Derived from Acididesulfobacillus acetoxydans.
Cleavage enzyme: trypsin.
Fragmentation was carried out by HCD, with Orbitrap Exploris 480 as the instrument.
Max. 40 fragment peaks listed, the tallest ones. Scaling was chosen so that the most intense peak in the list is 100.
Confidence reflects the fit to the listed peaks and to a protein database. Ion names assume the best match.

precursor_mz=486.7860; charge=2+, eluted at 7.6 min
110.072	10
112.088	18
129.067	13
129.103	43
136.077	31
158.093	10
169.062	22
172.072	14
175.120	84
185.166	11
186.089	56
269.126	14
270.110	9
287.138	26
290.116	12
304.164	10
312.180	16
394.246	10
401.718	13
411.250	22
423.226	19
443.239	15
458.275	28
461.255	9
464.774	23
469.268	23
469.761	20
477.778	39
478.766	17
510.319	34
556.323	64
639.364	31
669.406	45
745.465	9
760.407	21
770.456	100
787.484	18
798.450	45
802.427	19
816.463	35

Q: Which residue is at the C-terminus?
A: R (arginine).

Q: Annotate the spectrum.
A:
- imm R-NH3, 112.088
- a2, 158.093
- b2-NH3, 169.062
- y1, 175.120
- b2, 186.089
- b3-H2O, 269.126
- b3-NH3, 270.110
- b3, 287.138
- y2, 304.164
- y6(2+), 394.246
- y3-NH3, 443.239
- y7(2+), 458.275
- parent-H2O(2+), 477.778
- y4-NH3, 556.323
- b6, 669.406
- y6-NH3, 770.456
- y6, 787.484
- b7, 798.450

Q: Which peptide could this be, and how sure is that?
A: GQTILRER
Match confidence: 98%
Further peaks fit a co-eluting peptide: GNYEVVHR, 2+, precursor 487.25. Ions: b2 172.072, y2 312.180, y3 411.250, y4 510.319, y5 639.364, y6 802.427